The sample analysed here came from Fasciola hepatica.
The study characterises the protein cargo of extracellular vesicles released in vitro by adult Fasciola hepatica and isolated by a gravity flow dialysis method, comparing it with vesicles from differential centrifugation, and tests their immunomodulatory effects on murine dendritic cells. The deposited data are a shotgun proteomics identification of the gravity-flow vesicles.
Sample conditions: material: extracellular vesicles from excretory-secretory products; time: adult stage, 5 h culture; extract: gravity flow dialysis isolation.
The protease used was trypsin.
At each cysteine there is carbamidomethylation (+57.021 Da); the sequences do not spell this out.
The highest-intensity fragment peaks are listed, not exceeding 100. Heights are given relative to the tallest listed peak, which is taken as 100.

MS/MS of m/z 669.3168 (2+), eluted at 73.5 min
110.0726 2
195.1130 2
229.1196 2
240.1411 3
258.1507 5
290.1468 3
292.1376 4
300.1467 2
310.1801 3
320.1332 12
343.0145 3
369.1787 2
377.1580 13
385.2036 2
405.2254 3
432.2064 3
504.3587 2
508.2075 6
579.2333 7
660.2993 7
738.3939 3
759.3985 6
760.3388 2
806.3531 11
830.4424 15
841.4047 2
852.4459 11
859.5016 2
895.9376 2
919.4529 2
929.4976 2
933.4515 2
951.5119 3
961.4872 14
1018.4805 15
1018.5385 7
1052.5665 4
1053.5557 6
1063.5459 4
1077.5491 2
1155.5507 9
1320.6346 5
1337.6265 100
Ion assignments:
  110.0726 immonium H
  290.1468 y2
  292.1376 a3
  320.1332 b3
  377.1580 b4
  579.2333 b6
  660.2993 precursor-H2O++
  759.3985 y6
  806.3531 b8
  830.4424 y7
  919.4529 b9
  961.4872 y8
  1018.4805 y9
  1155.5507 y10
  1337.6265 precursor
Interpretation: (pyro)-QAHGMANILEDR (very strong, 99%)
Theoretical neutral mass: 1336.6194 Da; Backbone bonds with an ion: 8 of 11; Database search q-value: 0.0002; Stretches of unproven order: Q1-A2, N7-I8, D11-R12